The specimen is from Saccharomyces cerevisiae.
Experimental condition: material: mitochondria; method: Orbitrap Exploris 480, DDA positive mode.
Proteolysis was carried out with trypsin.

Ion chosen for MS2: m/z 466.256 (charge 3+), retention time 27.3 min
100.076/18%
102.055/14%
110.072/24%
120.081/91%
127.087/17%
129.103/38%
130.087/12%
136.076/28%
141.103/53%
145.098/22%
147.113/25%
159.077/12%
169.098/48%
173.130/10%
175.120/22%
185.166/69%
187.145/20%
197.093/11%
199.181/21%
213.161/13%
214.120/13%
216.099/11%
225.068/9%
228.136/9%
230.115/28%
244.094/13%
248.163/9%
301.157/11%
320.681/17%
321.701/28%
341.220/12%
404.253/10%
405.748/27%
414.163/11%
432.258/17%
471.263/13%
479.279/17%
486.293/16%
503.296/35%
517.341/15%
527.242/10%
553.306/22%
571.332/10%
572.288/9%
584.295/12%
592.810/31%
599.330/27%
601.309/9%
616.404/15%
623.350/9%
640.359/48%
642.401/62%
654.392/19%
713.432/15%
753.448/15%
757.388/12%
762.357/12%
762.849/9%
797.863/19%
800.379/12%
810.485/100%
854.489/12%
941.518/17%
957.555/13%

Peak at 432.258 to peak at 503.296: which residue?
The peaks are 71.038 apart, matching alanine (A) with residue mass 71.037.

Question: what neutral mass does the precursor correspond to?
First m/z − 1.00728, then × 3: 1395.746 Da.

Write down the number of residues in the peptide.
It has 13 residues.

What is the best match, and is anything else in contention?
LVNESTIHASLGR
Reliability: 0.99
Could also be: -

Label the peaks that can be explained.
102.055 = E immonium, 110.072 = H immonium, 175.120 = y1, 185.166 = a2, 213.161 = b2, 320.681 = y6++, 432.258 = y4, 471.263 = y9++, 503.296 = y5, 584.295 = y11-NH3++, 592.810 = y11++, 640.359 = y6, 753.448 = y7, 854.489 = y8, 941.518 = y9

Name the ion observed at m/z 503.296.
m/z 503.296 is due to y5, that is, the last 5 residues (ASLGR), charge 1+.

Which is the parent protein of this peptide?
Membrane-anchored lipid-binding protein LAM4 (LAM4, P38800), residues 761 to 773.

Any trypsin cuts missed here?
No site was missed.

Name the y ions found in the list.
y1, y4, y5, y6, y7, y8, y9 and y11.